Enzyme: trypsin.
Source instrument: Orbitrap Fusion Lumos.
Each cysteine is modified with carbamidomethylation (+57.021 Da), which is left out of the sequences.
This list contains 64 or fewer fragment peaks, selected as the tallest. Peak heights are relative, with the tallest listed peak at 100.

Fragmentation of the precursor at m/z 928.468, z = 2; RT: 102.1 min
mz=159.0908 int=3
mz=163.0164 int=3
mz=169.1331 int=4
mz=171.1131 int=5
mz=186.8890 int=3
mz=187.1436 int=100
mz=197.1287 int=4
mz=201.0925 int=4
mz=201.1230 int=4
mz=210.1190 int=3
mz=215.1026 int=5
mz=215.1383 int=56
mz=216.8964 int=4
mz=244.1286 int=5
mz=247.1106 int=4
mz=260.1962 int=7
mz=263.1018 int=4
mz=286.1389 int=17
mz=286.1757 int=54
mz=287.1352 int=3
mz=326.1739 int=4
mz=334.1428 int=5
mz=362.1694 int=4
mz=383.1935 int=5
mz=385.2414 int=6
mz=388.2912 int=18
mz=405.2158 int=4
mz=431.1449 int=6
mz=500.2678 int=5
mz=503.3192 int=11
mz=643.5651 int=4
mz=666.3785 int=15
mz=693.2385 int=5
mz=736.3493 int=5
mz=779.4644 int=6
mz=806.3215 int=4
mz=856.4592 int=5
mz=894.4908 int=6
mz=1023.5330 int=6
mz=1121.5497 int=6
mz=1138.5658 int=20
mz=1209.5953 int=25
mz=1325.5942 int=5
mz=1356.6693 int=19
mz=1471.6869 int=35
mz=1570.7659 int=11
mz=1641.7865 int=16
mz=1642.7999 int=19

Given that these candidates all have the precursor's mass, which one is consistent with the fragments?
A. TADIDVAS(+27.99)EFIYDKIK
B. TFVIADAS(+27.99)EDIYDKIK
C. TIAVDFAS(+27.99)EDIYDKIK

C

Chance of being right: 0.90
Identified fragments:
internal AV	171.11
a2	187.14
b2-H2O	197.13
internal VD	215.10
b2	215.14
internal DK	244.13
y2	260.20
internal DF	263.10
internal AVD	286.14
b3	286.18
internal VDF	362.17
b4	385.24
y3	388.29
b5	500.27
y4	503.32
y5	666.38
y12^2+	736.35
y6	779.46
y7	894.49
y8	1023.53
y9	1138.57
y10	1209.60
y11	1356.67
y12	1471.69
y13	1570.77
y14	1641.79
y14 isotope	1642.80